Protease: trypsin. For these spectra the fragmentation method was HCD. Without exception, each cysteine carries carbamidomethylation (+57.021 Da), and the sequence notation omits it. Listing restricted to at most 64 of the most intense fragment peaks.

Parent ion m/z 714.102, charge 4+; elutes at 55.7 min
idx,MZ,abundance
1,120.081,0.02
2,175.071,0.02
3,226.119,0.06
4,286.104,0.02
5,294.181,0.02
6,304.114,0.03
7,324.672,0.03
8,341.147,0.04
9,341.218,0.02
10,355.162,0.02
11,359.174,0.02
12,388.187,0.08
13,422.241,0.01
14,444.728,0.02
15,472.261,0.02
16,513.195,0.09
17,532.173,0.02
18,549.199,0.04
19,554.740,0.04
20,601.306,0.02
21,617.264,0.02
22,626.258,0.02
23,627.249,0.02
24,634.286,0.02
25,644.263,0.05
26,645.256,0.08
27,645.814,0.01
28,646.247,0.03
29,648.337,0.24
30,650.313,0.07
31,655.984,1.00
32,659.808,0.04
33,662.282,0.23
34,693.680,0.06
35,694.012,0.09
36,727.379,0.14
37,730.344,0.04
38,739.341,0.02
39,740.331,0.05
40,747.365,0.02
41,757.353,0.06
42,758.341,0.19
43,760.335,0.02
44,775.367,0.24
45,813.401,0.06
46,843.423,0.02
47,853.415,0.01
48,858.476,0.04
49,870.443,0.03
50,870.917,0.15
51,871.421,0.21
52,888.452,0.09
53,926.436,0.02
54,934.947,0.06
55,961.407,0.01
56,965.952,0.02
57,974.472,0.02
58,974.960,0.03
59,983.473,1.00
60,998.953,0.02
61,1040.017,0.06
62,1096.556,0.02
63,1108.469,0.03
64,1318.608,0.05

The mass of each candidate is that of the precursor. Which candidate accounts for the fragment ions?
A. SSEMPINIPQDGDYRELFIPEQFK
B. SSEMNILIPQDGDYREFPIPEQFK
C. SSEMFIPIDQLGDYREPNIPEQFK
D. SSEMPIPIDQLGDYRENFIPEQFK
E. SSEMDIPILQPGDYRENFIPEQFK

B
The matched b and y ions number 6 for A, 20 for B, 10 for C, 6 for D and 6 for E.

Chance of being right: 99%
What each peak is: y2 +FK at 294.181, y3 +Q at 422.241, y5 +PE at 648.337, y5++ at 324.672, y7 +PI at 858.476, y11++ at 727.379, y13++ +GD at 813.401, y14++ +D at 870.917, y15++ +Q at 934.947, y16++ +P at 983.473, y16+++ at 655.984, y17++ +I at 1040.017, y17+++ at 693.680, y18++ +L at 1096.556, b2 +SS at 175.071, b3 +E at 304.114, b5 +MN at 549.199, b6 +I at 662.282, b7 +L at 775.367, b8 +I at 888.452, y15-NH3++ at 926.436, y16-H2O++ at 974.472, y16-NH3++ at 974.960, b3-H2O at 286.104, b5-NH3 at 532.173, b6-NH3 at 645.256, b7-H2O at 757.353, b7-NH3 at 758.341, b8-H2O at 870.443, b8-NH3 at 871.421, a6 at 634.286, internal PQ at 226.119, internal PQD at 341.147, internal NIL at 341.218, internal PEQ at 355.162, internal MNI at 359.174, internal MNIL at 472.261, internal PQDGD at 513.195, Imm-F at 120.081, y17+++ iso1 at 694.012